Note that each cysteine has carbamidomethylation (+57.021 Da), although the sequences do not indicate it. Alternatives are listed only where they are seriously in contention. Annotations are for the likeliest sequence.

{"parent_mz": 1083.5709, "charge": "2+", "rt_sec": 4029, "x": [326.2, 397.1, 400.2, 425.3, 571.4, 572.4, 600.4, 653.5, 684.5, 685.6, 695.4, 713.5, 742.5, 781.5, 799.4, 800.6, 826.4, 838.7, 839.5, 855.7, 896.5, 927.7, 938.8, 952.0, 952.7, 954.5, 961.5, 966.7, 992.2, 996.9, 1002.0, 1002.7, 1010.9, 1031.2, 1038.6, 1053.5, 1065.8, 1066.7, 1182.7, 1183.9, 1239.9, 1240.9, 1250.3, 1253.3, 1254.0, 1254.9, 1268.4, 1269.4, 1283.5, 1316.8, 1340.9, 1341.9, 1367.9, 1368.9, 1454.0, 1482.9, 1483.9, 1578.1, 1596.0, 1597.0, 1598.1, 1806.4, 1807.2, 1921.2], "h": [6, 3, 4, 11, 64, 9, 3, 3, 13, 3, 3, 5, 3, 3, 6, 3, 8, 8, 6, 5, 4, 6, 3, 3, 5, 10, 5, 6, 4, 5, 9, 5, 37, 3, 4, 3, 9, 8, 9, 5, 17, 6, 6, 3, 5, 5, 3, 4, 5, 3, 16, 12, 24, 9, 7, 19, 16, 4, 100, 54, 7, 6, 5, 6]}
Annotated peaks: 1596.0 -> b15, 571.4 -> y5, 1597.0 -> b15 M+1, 1010.9 -> b19^2, 1367.9 -> b13, 1482.9 -> b14, 1239.9 -> b11, 1340.9 -> y13, 1483.9 -> b14 M+1, 684.5 -> y6, 1341.9 -> y13 M+1, 1065.8 -> y10-H2O or b10-H2O, 1368.9 -> b13 M+1, 1182.7 -> y11, 1454.0 -> y14, 927.7 -> y9, 799.4 -> y7, 966.7 -> b9-H2O, 1921.2 -> b18, 326.2 -> b3-H2O, 1240.9 -> b11 M+1, 713.5 -> b6, 1183.9 -> y11 M+1, 1578.1 -> b15-H2O, 896.5 -> b8-NH3, 695.4 -> b6-H2O, 781.5 -> y7-H2O, 800.6 -> y7 M+1, 600.4 -> b5
Plausible peptides: {"DDLQQIISAVRGADLPIDVQ": 0.99}
Modified residues: none
Calculated mass: 2165.1328 Da
Error: -2.6 ppm
Intensity explained: 72%
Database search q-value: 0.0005
Neutral mass: 2165.127 Da
Termini: one end was not made by the enzyme
Order not shown by the fragments: D1-Q5, S8-A9, V10-R11, G12-A13, P16-D18

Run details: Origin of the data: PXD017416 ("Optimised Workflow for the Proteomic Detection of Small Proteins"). The sample originates from Bacillus subtilis subsp. subtilis str. 168. Sample details: strain: 168 trp+; material: cells (intracellular proteins); extract: Lys-C digest; method: LTQ Orbitrap Elite, CID. Peptides were fragmented with CID. Fragment m/z values are accurate only to about 0.5.